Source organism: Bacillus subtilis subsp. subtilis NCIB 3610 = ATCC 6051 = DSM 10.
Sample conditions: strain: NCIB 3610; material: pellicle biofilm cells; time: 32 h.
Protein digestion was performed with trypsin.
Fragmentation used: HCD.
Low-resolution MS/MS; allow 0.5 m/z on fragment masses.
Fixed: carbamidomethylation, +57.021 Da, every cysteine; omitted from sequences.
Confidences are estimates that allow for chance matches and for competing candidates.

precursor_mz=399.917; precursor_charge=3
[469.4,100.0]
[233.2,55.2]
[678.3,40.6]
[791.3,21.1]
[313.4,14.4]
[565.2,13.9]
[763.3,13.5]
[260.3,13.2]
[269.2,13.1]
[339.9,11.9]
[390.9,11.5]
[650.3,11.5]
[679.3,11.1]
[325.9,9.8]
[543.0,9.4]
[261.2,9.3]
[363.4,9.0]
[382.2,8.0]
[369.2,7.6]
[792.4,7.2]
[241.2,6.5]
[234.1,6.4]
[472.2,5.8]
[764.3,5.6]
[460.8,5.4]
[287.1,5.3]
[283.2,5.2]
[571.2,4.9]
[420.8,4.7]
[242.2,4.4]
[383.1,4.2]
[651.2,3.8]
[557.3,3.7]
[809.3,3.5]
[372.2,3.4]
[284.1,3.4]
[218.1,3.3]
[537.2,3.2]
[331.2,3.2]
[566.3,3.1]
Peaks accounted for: 469.4 -> y_8++, 233.2 -> a_2, 313.4 -> y_8+++, 260.3 -> y_2, 543.0 -> y_9++, 363.4 -> y_6++, 472.2 -> y_4, 420.8 -> y_7++
Top hit: LFPDRPVLLK (secure)
Modified residues: none; Calculated monoisotopic mass: 1196.7281 Da; Cleavages seen: 6 of 9; Protein match: Putative amidohydrolase YtcJ (ytcJ, O34355); Residues: 131-140; Neutral mass: 1196.729 Da; Order not fixed by the main ion series: R5-P6, V7-L8, L9-K10